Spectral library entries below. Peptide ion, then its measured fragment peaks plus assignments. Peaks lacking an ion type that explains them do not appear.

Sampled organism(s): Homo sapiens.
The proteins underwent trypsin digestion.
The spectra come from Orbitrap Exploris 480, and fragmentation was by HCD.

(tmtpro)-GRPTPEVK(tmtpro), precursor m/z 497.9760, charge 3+
112.0869 226 imm(R-NH3)
259.6718 291 b2++
299.6851 135 b3-NH3++
305.2142 283 whole tag
349.7169 98 b4-H2O++
358.7222 98 b4++
362.2357 137 b1+
451.3193 894 y1+
471.7699 400 b6++
501.3100 999 b2-NH3+
550.3884 703 y2+
679.4302 300 y3+
699.4103 495 b4-NH3+
776.4832 603 y4+
914.5353 171 a6+
925.5040 172 b6-NH3+
942.5335 364 b6+
974.5831 215 y6+
1041.6058 173 b7+
Reliability: 0.99

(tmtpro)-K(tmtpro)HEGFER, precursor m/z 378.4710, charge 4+
110.0713 999 imm(H)
112.0870 61 imm(R-NH3)
120.0808 254 imm(F)
157.1087 24 y1-H2O+
158.0922 67 y1-NH3+
175.1189 415 y1+
177.1025 45 GF-CO internal
187.0716 21 EG internal
205.0974 38 GF internal
267.1093 23 HE internal
277.1184 21 FE internal
286.1507 28 y2-H2O+
287.1351 29 y2-NH3+
304.1619 51 y2+
305.2145 362 whole tag
369.2619 361 b1++
387.6809 37 y6++
437.7911 85 b2++
451.2305 31 y3+
491.2256 24 y4-NH3+
508.2516 215 y4+
619.2837 52 y5-H2O+
637.2938 146 y5+
774.3498 57 y6+
Reliability: 0.99

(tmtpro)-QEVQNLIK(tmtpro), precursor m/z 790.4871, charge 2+
200.1392 30 VQ-CO internal
228.1342 68 VQ internal
229.1180 23 EV internal
243.1088 74 QN internal
305.2144 484 whole tag
339.1665 37 EVQ-H2O internal
341.2179 26 NLI internal
342.1772 31 VQN internal
356.1923 54 QNL internal
357.1764 39 EVQ internal
405.2778 158 a1+
433.2728 580 b1+
451.3197 999 y1+
471.2210 23 EVQN internal
534.3205 196 a2+
562.3156 868 b2+
564.4038 394 y2+
633.3890 176 a3+
661.3839 577 b3+
677.4879 211 y3+
774.5052 24 y4-NH3+
781.9799 28 parent-NH3++
782.4769 41 parent-NH3++ isotope
875.4911 95 a5+
886.4597 54 b5-NH3+
902.5642 73 y5-NH3+
903.4858 608 b5+
919.5895 140 y5+
988.5746 135 a6+
999.5447 47 b6-NH3+
1016.5693 476 b6+
1018.6580 78 y6+
1101.6598 40 a7+
1112.6283 47 b7-NH3+
1129.6526 191 b7+
1130.6594 191 b7+ isotope
1147.7000 68 y7+
Reliability: 0.99

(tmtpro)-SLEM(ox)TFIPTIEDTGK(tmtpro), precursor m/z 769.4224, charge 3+
120.0807 999 imm(F)
305.2141 332 whole tag
392.2458 139 b1+
451.3195 944 y1+
505.3299 256 b2+
508.3409 319 y2+
556.2599 55 PTIED internal
609.3883 239 y3+
634.3725 451 b3+
717.4109 92 b4-CH4SO+
724.4158 209 y4+
781.4078 149 b4+
818.4587 93 b5-CH4SO+
853.4577 217 y5+
864.4455 196 b5-H2O+
882.4551 246 b5+
965.5276 104 b6-CH4SO+
1001.5302 75 a6+
1011.5127 56 b6-H2O+
1029.5243 217 b6+
1142.6045 73 b7+
1164.6460 190 y8+
Reliability: 0.99